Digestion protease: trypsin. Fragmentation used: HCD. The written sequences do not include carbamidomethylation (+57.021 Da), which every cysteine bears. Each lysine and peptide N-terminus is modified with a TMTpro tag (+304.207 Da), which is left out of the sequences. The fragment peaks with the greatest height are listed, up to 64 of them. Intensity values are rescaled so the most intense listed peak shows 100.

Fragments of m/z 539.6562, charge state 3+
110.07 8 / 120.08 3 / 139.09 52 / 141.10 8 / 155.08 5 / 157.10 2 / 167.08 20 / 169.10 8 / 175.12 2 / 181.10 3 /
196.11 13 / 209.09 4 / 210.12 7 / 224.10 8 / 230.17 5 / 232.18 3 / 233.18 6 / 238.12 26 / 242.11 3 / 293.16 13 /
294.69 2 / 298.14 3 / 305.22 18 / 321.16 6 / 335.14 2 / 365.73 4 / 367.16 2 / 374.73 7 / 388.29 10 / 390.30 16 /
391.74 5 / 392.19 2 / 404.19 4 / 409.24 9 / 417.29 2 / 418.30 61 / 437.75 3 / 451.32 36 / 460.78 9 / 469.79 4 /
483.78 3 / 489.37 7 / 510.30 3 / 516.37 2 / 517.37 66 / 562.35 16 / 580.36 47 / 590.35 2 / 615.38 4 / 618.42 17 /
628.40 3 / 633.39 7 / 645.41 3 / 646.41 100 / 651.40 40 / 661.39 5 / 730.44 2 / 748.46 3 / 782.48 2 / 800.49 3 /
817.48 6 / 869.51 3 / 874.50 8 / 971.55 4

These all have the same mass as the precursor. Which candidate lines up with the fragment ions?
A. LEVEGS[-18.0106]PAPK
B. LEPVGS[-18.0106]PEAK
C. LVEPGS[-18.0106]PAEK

It's C: LVEPGS[-18.0106]PAEK.

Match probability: 0.90
Fragment assignments:
y1: 451.32
y2: 580.36
y3: 651.40
y4: 748.46
y4++: 374.73
y5: 817.48
y5++: 409.24
y6: 874.50
y6++: 437.75
y7: 971.55
b1: 418.30
b2: 517.37
b3: 646.41
b5: 800.49
b6: 869.51
y2-H2O: 562.35
y3-H2O: 633.39
y4-H2O: 730.44
y4-H2O++: 365.73
b3-H2O: 628.40
b5-H2O: 782.48
a1: 390.30
a2: 489.37
a3: 618.42
int(S[-18.0106]P-CO): 139.09
int(PA-CO): 141.10
int(PG): 155.08
int(S[-18.0106]P): 167.08
int(PA): 169.10
int(PGS[-18.0106]): 224.10
int(S[-18.0106]PA): 238.12
int(PAE): 298.14
int(PGS[-18.0106]P): 321.16
int(S[-18.0106]PAE): 367.16
int(PGS[-18.0106]PA): 392.19
tag ion: 305.22